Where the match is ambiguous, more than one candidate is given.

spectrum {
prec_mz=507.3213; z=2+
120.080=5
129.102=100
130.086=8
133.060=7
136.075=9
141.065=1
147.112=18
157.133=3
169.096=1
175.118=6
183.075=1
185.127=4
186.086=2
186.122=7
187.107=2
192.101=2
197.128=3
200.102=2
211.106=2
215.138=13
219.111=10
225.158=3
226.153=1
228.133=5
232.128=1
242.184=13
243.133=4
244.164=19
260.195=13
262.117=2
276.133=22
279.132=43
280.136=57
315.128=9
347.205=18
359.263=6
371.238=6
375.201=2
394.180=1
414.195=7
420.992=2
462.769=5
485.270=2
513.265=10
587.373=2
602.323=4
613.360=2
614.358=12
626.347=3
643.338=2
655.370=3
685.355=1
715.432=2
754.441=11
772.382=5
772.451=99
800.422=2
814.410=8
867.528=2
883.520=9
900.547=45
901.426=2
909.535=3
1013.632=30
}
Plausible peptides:
1. LKGQEVVLK [0.99]
Formula: C46H84N12O13
Theoretical neutral mass: 1012.6281 Da
Precursor error: -0.0 ppm
Matched intensity: 54%
Bonds covered: 7 of 8
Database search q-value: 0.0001
Observed mass: 1012.628 Da
Order not fixed by the main ion series: E5-V6
Interpreted peaks: y1-H2O (129.102), y1-NH3 (130.086), y1 (147.112), b2-NH3 (225.158), b2 (242.184), y2 (260.195), int. GQE (315.128), y3 (359.263), int. GQEV (414.195), y5 (587.373), b6 (655.370), y6 (715.432), b7 (754.441), y7 (772.451), b8 (867.528), y8-NH3 (883.520), y8 (900.547), parent (1013.632)

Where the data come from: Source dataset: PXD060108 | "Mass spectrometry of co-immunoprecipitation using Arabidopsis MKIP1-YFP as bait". Sample organism: Arabidopsis thaliana. Protease used: trypsin. What were the spectra measured on? Q Exactive. These are deconvoluted peaks, so an ion of higher charge, the precursor included, can appear at its 1+ m/z.